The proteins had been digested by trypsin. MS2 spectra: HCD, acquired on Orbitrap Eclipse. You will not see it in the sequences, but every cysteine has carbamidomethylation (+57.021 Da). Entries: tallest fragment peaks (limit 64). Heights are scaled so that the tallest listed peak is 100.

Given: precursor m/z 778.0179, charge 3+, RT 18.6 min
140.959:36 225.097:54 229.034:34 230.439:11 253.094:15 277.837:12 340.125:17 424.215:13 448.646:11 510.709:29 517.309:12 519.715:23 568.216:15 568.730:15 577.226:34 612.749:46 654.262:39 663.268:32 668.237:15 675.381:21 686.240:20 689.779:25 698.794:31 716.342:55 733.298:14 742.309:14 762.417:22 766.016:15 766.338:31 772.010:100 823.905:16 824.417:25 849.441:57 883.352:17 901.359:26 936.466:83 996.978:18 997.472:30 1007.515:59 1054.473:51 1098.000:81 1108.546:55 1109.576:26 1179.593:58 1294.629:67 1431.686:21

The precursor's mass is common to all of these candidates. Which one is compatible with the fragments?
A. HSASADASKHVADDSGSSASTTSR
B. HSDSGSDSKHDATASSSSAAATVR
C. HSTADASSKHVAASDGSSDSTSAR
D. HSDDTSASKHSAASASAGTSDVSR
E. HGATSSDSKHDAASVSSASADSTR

Selected: B, HSDSGSDSKHDATASSSSAAATVR. b and y ions that find a matching peak: 3 for A, 25 for B, 3 for C, 5 for D and 1 for E.

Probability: 0.99
Assignments: b2 = 225.10, int. HD = 253.09, b3 = 340.13, b10-H2O++ = 510.71, y5 = 517.31, b10++ = 519.72, b11-H2O++ = 568.22, b11++ = 577.23, b12++ = 612.75, b13-H2O++ = 654.26, b13++ = 663.27, b7-H2O = 668.24, y7 = 675.38, b7 = 686.24, b14-H2O++ = 689.78, b14++ = 698.79, y15++ = 716.34, b15-H2O++ = 733.30, b15++ = 742.31, y8 = 762.42, precursor-H2O+++ = 772.01, y17++ = 823.91, y9 = 849.44, b9-H2O = 883.35, b9 = 901.36, y10 = 936.47, y21++ = 996.98, y21++ 13C = 997.47, y11 = 1007.52, y22++ = 1054.47, y23++ = 1098.00, y12 = 1108.55, y13 = 1179.59, y14 = 1294.63, y15 = 1431.69